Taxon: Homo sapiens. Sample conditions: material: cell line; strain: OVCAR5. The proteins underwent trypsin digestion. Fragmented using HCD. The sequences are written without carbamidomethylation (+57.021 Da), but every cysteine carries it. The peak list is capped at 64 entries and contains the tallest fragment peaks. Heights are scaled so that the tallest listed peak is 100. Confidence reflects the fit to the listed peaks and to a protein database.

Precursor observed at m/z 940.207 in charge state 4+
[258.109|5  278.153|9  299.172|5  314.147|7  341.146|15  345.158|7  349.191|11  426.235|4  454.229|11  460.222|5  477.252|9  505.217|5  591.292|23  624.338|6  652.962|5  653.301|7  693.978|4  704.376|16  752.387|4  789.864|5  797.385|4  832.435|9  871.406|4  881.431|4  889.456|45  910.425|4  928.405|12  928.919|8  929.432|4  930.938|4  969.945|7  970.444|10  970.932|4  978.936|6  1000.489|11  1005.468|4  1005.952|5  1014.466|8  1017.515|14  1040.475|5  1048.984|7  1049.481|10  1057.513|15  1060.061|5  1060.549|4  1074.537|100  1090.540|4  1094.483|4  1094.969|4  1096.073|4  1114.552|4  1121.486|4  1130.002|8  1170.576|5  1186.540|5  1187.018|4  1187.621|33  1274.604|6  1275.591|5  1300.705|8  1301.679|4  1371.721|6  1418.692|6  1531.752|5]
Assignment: VVPENLGLQEGTHELCYN[+0.9840]TACALIGQGQLNQAMK
How sure: long shot, 35%
Close rivals: VVPEN[+0.9840]LGLQEGTHELCYNTACALIGQGQLNQAMK (long shot, 30%); VVPENLGLQ[+0.9840]EGTHELCYNTACALIGQGQLNQAMK (long shot, 15%); VVPENLGLQEGTHELCYNTACALIGQGQLNQAMK via the M+1 peak (long shot, 10%)
Protein: Signal recognition particle subunit SRP72 (SRP72, O76094) | Taxon: Homo sapiens
Peak assignments for the leading candidate: 278.153: y2, 349.191: y3, 477.252: y4, 591.292: y5, 704.376: y6, 832.435: y7, 889.456: y8, 1017.515: y9, 1074.537: y10, 1187.621: y11, 1300.705: y12, 460.222: y4-NH3, 1000.489: y9-NH3, 1057.513: y10-NH3, 258.109: int(QE), 299.172: int(GLQ), 314.147: int(QGQ), 341.146: int(PEN), 345.158: int(CAL), 454.229: int(PENL), 624.338: int(PENLGL)